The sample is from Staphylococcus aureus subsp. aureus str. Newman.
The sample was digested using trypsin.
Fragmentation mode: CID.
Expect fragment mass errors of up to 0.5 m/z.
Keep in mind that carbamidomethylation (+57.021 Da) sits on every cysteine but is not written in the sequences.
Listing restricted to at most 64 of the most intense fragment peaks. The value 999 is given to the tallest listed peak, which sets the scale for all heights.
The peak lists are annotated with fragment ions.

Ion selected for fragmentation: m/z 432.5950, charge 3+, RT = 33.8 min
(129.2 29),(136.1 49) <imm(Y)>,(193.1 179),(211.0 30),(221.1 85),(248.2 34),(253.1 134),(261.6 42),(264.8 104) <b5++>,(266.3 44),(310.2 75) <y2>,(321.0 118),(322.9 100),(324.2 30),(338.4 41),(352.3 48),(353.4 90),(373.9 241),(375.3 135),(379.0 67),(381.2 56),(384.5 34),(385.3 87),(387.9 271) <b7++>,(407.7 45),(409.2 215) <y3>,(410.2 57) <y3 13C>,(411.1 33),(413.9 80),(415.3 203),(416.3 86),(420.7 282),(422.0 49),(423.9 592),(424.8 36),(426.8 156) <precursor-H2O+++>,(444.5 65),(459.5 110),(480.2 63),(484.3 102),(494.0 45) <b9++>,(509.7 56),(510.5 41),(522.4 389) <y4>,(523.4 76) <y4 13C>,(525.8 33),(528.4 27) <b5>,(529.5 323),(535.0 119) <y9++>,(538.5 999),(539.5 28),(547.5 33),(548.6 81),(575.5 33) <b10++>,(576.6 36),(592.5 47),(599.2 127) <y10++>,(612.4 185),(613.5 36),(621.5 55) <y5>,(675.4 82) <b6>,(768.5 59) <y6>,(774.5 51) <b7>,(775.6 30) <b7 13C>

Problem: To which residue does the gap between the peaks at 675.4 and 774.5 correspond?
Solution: The peaks are 99.1 apart, matching valine (V) with residue mass 99.1.

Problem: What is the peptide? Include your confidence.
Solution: VKKGDFVIVYK (0.99)

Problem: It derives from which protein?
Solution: Uncharacterized protein (NWMN_2283, A0A0H3KA78), residues 72 to 82.